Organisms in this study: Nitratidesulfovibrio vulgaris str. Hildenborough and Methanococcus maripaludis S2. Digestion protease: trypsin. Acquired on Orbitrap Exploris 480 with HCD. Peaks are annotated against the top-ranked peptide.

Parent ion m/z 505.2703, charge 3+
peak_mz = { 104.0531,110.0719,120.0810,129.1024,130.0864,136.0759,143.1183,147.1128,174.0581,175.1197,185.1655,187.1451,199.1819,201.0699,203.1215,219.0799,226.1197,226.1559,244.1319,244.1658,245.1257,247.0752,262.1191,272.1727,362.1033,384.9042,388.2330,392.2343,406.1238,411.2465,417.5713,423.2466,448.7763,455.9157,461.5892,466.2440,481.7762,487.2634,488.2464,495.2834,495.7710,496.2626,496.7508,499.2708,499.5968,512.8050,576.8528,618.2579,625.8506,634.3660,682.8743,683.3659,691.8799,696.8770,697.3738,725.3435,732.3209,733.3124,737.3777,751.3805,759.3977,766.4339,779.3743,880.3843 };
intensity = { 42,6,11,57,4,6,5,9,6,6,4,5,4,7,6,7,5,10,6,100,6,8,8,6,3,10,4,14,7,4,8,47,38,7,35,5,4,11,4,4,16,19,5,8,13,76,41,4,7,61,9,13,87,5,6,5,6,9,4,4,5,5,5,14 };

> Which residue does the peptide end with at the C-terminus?
R, that is, arginine.

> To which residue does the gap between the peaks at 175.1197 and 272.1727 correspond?
The step is 97.0530; proline (P) has residue mass 97.0528 and matches it.

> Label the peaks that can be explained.
  175.1197 y1
  272.1727 y2
  392.2343 y6(2+)
  448.7763 y7(2+)
  512.8050 y8(2+)
  576.8528 y9(2+)
  384.9042 y9(3+)
  634.3660 y10(2+)
  423.2466 y10(3+)
  691.8799 y11(2+)
  461.5892 y11(3+)
  247.0752 b2
  362.1033 b3
  618.2579 b5
  411.2465 y3-NH3
  766.4339 y6-NH3
  625.8506 y10-NH3(2+)
  682.8743 y11-H2O(2+)
  683.3659 y11-NH3(2+)
  219.0799 a2
  499.2708 p-H2O(3+)
  499.5968 p-NH3(3+)
  244.1319 int(DK)
  104.0531 imm(M)

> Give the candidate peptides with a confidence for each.
MDDKQIQNIRPR
Confidence: 0.99
Also possible: nothing close